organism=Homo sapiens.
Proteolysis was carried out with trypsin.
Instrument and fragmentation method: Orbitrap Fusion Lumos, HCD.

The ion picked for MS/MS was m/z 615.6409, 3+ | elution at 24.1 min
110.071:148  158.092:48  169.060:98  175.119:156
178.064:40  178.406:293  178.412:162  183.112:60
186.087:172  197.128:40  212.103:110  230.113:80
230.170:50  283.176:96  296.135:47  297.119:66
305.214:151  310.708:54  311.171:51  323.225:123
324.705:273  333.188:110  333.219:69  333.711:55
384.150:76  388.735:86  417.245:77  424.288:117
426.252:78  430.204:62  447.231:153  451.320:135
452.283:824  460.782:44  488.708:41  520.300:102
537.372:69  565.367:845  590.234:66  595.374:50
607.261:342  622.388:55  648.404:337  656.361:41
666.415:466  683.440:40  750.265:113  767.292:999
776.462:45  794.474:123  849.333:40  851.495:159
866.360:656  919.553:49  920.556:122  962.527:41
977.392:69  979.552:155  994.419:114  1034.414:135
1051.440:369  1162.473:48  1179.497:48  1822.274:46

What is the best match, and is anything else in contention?
[TMTpro]-FLTQGQVC[Carbamidomethyl]C[Carbamidomethyl]NGTR - 0.99

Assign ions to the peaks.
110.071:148 [unknown]  158.092:48 [y1-NH3]  169.060:98 [unknown]  175.119:156 [y1]
178.064:40 [unknown]  178.406:293 [unknown]  178.412:162 [unknown]  183.112:60 [unknown]
186.087:172 [int(QG)]  197.128:40 [unknown]  212.103:110 [int(TQ-H2O)]  230.113:80 [int(TQ)]
230.170:50 [unknown]  283.176:96 [unknown]  296.135:47 [unknown]  297.119:66 [unknown]
305.214:151 [cleaved tag]  310.708:54 [unknown]  311.171:51 [unknown]  323.225:123 [unknown]
324.705:273 [unknown]  333.188:110 [y3]  333.219:69 [unknown]  333.711:55 [unknown]
384.150:76 [y6++]  388.735:86 [unknown]  417.245:77 [unknown]  424.288:117 [a1]
426.252:78 [unknown]  430.204:62 [y4-NH3]  447.231:153 [y4]  451.320:135 [unknown]
452.283:824 [b1]  460.782:44 [unknown]  488.708:41 [y8-H2O++]  520.300:102 [unknown]
537.372:69 [a2]  565.367:845 [b2]  590.234:66 [y5-NH3]  595.374:50 [unknown]
607.261:342 [y5]  622.388:55 [unknown]  648.404:337 [b3-H2O]  656.361:41 [unknown]
666.415:466 [b3]  683.440:40 [unknown]  750.265:113 [y6-NH3]  767.292:999 [y6]
776.462:45 [b4-H2O]  794.474:123 [b4]  849.333:40 [y7-NH3]  851.495:159 [b5]
866.360:656 [y7]  919.553:49 [unknown]  920.556:122 [unknown]  962.527:41 [b6-NH3]
977.392:69 [y8-NH3]  979.552:155 [b6]  994.419:114 [y8]  1034.414:135 [y9-NH3]
1051.440:369 [y9]  1162.473:48 [y10-NH3]  1179.497:48 [y10]  1822.274:46 [unknown]

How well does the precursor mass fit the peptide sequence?
Error in ppm: +0.8 (calculated m/z 615.6404).